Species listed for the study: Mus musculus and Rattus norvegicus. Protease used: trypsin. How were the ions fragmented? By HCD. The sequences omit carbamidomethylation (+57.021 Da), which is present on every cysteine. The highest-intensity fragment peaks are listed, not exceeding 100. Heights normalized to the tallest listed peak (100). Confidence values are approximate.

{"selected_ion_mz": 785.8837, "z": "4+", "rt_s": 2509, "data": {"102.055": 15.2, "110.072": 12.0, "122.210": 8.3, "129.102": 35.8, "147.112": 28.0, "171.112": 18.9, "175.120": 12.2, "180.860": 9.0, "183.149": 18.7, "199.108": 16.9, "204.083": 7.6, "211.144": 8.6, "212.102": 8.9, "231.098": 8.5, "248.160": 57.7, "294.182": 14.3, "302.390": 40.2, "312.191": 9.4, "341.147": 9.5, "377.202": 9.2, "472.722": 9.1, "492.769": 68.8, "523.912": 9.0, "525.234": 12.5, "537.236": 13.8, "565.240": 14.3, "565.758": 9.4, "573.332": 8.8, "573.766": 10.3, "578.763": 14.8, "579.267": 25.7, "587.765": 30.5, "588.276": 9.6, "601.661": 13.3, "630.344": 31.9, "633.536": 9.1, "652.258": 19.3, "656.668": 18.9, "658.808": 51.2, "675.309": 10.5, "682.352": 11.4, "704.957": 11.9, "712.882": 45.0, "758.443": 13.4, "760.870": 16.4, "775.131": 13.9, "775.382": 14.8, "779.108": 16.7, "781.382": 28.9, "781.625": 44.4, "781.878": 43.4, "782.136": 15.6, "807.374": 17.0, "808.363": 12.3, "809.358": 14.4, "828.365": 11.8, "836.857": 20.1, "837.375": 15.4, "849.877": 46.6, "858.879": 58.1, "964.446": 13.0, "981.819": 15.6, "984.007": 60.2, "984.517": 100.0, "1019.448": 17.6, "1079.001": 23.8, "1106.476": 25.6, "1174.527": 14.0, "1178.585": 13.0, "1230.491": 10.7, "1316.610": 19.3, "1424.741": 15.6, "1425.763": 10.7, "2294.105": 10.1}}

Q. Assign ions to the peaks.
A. y1 147.112, y2 248.160, y3 377.202, y5 573.332, y6 630.344, y7 758.443, y9 984.517, y9^2 492.769, y13 1424.741, y13^2 712.882, y18^2 984.007, b2 199.108, b5 565.240, b8 807.374, b9^2 472.722, b11 1174.527, b11^2 587.765, b15^2 808.363, b16^2 858.879, b20^2 1079.001, y1-H2O 129.102, b11-H2O^2 578.763, b16-H2O^2 849.877, a2 171.112, a5 537.236, p-H2O^4 781.382, p-NH3^4 781.625, internal PL-CO 183.149, internal PL 211.144, internal PN 212.102, internal TE 231.098, internal TPL-H2O 294.182, internal TPL 312.191, internal EPN 341.147, imm(E) 102.055, imm(H) 110.072, b11^2 M+1 588.276, p-NH3^4 M+1 781.878, p-NH3^4 M+2 782.136, y13 M+1 1425.763

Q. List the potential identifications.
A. TPNHDGGKHTEPNETTPLTEPEKGPVETK
Confidence in the match: 0.99
Looks chimeric with: AANPISSQEAENADR, 2+, precursor 786.87. Ions: y1 175.120, y6 675.309, y9 1019.448, y10 1106.476, y12 1316.610